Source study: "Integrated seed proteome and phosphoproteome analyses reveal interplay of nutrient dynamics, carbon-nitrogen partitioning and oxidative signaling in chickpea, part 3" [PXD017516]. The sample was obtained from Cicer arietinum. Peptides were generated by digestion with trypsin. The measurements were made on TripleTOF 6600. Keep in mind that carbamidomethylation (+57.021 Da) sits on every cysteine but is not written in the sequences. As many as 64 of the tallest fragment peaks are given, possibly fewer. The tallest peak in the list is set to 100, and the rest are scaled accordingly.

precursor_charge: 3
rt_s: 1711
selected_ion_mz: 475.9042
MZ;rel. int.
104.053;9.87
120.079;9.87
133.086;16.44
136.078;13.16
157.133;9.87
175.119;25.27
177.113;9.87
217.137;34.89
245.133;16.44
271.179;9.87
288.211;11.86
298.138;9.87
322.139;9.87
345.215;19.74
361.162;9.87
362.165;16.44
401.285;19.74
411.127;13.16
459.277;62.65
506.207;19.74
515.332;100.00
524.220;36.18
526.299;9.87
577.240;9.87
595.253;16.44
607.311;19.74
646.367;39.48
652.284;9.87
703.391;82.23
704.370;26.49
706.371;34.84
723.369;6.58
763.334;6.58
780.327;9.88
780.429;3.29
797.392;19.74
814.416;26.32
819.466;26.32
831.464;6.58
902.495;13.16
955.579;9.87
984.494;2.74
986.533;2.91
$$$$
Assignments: 104.053 -> imm. M, 136.078 -> imm. Y, 175.119 -> y1, 271.179 -> y2-17, 322.139 -> internal SYA, 401.285 -> y3, 506.207 -> b4-18, 515.332 -> y4, 524.220 -> b4, 577.240 -> b5-18, 595.253 -> b5, 646.367 -> y5, 703.391 -> y6, 780.327 -> b7, 814.416 -> y7-17, 831.464 -> y7, 902.495 -> y8
Best hit: ICSYAQGMNLIR - 0.65; else ICSYAQGMNLLR - 0.35
Observed mass: 1424.691 Da